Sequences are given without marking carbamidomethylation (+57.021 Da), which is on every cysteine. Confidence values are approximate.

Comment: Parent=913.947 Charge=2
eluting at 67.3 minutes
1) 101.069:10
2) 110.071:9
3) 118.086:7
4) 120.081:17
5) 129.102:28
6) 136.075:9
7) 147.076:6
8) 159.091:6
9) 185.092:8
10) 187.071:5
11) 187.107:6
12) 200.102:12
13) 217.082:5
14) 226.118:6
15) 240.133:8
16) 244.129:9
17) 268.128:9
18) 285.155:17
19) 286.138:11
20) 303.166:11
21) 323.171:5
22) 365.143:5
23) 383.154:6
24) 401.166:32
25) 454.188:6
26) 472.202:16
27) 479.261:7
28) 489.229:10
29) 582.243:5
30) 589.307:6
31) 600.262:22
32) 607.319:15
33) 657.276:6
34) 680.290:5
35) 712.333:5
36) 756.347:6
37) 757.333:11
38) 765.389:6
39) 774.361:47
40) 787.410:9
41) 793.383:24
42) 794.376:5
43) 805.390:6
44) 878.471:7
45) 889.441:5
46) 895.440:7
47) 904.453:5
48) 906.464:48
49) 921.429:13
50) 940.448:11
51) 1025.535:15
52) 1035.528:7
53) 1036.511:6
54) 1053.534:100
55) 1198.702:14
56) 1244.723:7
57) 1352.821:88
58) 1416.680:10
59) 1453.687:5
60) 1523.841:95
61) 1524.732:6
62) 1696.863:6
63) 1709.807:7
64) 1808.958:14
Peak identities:
118.086,y1 +V
303.166,y3 +QG
489.229,y5 +DA
774.361,y8 +PST
921.429,y9 +F
479.261,b4
607.319,b5 +Q
793.383,b7 +GE
906.464,b8 +L
1053.534,b9 +F
1453.687,b13
1524.732,b14 +A
1709.807,b16 +QG
285.155,y3-H2O
286.138,y3-NH3
472.202,y5-NH3
756.347,y8-H2O
757.333,y8-NH3
589.307,b5-H2O
889.441,b8-NH3
1035.528,b9-H2O
1036.511,b9-NH3
765.389,a7
878.471,a8
1025.535,a9
185.092,int. PS
187.071,int. GE
200.102,int. AQ
217.082,int. TD
401.166,int. PSTD
600.262,int. PSTDAQ
110.071,imm. H
120.081,imm. F
Shortlist:
  LLDHQGELFPSTDAQGV (prob. 0.99)
Modifications: none
Theoretical neutral mass: 1825.8846 Da
Intensity explained: 56%
Bonds covered: 9 of 16
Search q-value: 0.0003
Residues the ladder does not order: L1-H4, G6-E7, P10-T12, Q15-G16

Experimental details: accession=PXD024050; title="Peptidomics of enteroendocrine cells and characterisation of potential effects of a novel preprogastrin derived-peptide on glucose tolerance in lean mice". The origin of the sample is Mus musculus. The workflow contained no protease digestion step. Spectrometer: Q Exactive.